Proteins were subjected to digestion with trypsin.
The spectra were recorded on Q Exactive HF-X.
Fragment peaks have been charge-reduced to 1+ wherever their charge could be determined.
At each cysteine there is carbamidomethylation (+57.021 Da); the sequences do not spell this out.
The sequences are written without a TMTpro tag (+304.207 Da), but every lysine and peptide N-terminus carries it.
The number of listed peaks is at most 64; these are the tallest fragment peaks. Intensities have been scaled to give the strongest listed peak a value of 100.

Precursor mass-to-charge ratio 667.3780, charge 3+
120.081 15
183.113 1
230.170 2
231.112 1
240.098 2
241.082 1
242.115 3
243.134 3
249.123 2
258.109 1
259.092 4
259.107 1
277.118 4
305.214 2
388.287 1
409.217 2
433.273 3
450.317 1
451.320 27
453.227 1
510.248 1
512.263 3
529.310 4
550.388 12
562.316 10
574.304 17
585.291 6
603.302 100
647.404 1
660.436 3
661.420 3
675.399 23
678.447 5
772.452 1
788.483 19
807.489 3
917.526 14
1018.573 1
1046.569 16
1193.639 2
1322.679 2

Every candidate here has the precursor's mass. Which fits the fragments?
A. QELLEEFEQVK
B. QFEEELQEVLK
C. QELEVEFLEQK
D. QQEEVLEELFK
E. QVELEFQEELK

A
Matched b and y ions stand at 12 for A, 2 for B, 4 for C, 2 for D and 2 for E.

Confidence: high, 99%
Peak assignments:
- y(1), 451.32
- b(3), 675.40
- b(4), 788.48
- b(6), 1046.57
- imm F, 120.08
- b(5), 917.53
- y(2), 550.39
- b(2), 562.32
- y(3), 678.45
- internal EE, 259.09
- internal EF, 277.12
- y(4), 807.49
- y(3)-NH3, 661.42
- b(1), 433.27
- internal EL, 243.13
- y(3)-H2O, 660.44
- internal EF-CO, 249.12
- internal EQ-H2O, 240.10
- b(8), 1322.68
- intact tag, 305.21
- b(7), 1193.64
- internal EE-H2O, 241.08
- a(3), 647.40
- internal EF-H2O, 259.11
- internal EQ, 258.11
- a(6), 1018.57